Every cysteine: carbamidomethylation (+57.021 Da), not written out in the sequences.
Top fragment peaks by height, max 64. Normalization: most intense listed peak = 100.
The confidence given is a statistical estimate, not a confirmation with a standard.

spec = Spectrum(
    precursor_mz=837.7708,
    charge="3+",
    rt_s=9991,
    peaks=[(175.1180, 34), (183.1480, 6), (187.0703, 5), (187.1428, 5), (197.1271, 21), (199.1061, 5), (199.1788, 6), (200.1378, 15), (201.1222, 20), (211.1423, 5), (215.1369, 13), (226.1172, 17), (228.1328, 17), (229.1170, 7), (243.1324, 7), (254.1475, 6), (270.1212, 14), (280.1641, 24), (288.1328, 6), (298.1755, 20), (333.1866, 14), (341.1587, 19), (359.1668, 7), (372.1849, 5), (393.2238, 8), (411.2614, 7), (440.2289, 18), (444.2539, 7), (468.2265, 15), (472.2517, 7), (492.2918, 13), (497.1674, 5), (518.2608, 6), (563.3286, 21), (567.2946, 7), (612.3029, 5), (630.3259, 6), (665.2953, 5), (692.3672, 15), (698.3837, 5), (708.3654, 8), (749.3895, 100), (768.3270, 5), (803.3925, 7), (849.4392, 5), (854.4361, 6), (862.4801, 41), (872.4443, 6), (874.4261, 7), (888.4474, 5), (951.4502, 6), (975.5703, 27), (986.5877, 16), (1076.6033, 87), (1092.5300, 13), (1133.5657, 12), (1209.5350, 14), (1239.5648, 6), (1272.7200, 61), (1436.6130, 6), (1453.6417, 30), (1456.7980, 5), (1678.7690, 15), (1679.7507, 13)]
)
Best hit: WTAISALEYGM(ox)PVTLIGEAVFAR
Posterior probability: 99%
Alternatives: none close
Modified residues: oxidation on M11 | Calculated monoisotopic mass: 2510.2879 Da | Precursor mass error: +1.0 ppm | Cleavages seen: 16 of 22 | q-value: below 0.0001 | Organism: Mus musculus
Labelled peaks:
175.1180: y1
187.0703: internal GE
187.1428: internal TL-CO
197.1271: internal PV
201.1222: internal IS
215.1369: internal TL
243.1324: internal LE
270.1212: b2-H2O
280.1641: internal PVT-H2O
288.1328: b2
298.1755: internal PVT
341.1587: b3-H2O
359.1668: b3
393.2238: y3
411.2614: internal PVTL
472.2517: b4
492.2918: y4
497.1674: internal EYGM(ox)
563.3286: y5
612.3029: b6-H2O
630.3259: b6
692.3672: y6
749.3895: y7
854.4361: b8-H2O
862.4801: y8
872.4443: b8
975.5703: y9
1076.6033: y10
1092.5300: b10
1239.5648: b11
1272.7200: y12

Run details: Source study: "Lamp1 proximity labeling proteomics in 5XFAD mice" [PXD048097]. The sample material stems from Mus musculus. The sample: treatment: proximity labeling with Lamp1 bait. The peptides result from digestion with trypsin. Fragmentation was carried out by HCD, with Q Exactive as the instrument.